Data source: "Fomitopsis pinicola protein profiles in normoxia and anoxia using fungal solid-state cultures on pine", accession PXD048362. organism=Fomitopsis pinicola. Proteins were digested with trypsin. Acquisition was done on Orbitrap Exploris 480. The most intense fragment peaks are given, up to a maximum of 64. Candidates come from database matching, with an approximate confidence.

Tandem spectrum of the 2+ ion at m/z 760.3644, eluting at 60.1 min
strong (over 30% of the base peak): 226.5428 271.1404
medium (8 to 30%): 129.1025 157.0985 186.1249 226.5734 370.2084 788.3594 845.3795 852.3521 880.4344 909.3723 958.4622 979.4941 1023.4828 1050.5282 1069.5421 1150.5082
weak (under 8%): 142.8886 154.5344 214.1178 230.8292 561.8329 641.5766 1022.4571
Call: GVNVQLGPMMNM(+15.99)GR, 30%; or GVNVQLGPMM(+15.99)NMGR, 30%; or GVNVQLGPM(+15.99)MNMGR, 25%
Source protein: beta-glucosidase (FOMPIDRAFT_1131187, S8DS52) | Location: 331-344 | Observed mass: 1518.714 Da
Fragment ions for the first candidate: 852.3521 -> y7, 909.3723 -> y8, 1022.4571 -> y9, 1150.5082 -> y10, 157.0985 -> b2, 271.1404 -> b3, 370.2084 -> b4, 788.3594 -> y7-CH4SO, 845.3795 -> y8-CH4SO, 958.4622 -> y9-CH4SO, 129.1025 -> a2